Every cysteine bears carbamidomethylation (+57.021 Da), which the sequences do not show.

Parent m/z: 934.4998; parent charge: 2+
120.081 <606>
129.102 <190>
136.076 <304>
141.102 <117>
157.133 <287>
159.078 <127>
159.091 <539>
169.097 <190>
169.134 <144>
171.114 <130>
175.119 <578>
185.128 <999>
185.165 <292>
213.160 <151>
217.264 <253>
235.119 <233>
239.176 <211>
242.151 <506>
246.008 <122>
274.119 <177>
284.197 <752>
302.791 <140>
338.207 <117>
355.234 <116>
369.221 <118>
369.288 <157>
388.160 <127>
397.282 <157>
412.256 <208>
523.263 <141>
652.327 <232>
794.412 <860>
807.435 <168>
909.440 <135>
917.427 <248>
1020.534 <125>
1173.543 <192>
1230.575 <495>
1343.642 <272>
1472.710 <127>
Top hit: LAVIQLGTYDGTIYNAR (99%)
Chemical formula: C84H134N22O26
Calculated monoisotopic mass: 1866.9840 Da
Mass error: +0.6 ppm
Intensity explained: 62%
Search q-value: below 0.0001
Protein match: ornithine decarboxylase (speF, B4EUP2)
Position in protein: 285-301
Protein's organism: Proteus mirabilis
Residues whose order the peaks leave open: L1-A2, T8-Y9, G11-I13, Y14-A16
Fragment ions: y1 = 175.119, y4 = 523.263, y7 = 794.412, y8 = 909.440, y10 = 1173.543, y11 = 1230.575, y12 = 1343.642, b2 = 185.128, b3 = 284.197, b4 = 397.282, a2 = 157.133, a4 = 369.288, internal GT = 159.078, internal AV = 171.114, internal VI-CO = 185.165, internal VI = 213.160, internal IQ = 242.151, internal IQL = 355.234, internal AVIQ = 412.256, Imm-Y = 136.076

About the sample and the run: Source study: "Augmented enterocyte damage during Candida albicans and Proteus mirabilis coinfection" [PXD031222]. The study's record names Candida albicans and Proteus mirabilis HI4320. Experimental condition: strain: HI4320; medium: KBM cell culture medium; treatment: none (unconditioned medium); time: 5 h. Digestion of the proteins employed trypsin. Instrument = Q Exactive HF.